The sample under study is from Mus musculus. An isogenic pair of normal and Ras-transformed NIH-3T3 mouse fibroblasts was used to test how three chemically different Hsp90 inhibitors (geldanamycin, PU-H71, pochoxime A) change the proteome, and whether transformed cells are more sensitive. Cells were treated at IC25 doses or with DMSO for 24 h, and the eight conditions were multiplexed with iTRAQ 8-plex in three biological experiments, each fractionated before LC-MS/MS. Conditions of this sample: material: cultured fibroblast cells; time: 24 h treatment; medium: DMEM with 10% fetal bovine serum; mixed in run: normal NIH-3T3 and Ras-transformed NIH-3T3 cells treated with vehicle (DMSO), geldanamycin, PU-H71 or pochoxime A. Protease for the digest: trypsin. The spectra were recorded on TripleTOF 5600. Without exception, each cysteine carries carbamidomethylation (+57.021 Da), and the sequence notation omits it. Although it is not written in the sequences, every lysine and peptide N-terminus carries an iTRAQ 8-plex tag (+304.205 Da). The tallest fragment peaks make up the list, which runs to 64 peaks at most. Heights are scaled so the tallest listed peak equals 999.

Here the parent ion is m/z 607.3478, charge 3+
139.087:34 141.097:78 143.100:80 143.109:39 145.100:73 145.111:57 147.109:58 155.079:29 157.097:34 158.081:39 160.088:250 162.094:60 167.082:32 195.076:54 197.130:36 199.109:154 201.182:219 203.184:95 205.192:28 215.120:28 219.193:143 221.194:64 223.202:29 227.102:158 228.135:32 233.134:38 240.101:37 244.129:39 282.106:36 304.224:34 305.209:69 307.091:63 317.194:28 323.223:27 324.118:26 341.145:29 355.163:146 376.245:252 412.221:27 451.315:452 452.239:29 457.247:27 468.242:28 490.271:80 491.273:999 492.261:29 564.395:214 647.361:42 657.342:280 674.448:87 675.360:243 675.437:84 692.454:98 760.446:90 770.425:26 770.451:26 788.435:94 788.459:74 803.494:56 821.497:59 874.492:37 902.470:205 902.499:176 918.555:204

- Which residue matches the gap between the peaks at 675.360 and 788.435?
  Between the peaks lies a gap of 113.075, matching leucine or isoleucine (L/I), for which the residue mass is 113.084.

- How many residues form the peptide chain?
  Length: 11 residues.

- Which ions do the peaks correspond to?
  int PE	227.102
whole tag	305.209
int NPE	341.145
b(1)	376.245
y(1)	451.315
int PEQL	468.242
b(2)	491.273
y(2)	564.395
a(4)	647.361
b(4)-H2O	657.342
y(3)-H2O	674.448
b(4)	675.360
y(3)-NH3	675.437
y(3)	692.454
a(5)	760.446
b(5)-H2O	770.425
b(5)	788.435
y(4)-H2O	803.494
y(4)	821.497
a(6)	874.492
b(6)	902.499
y(5)	918.555

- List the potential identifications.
  ADPSLNPEQLK, 99%

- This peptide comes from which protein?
  Protein kinase C and casein kinase substrate in neurons protein 2 (Pacsin2, Q9WVE8), residues 178 to 188.

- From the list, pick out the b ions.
  b1, b2, b4, b5 and b6.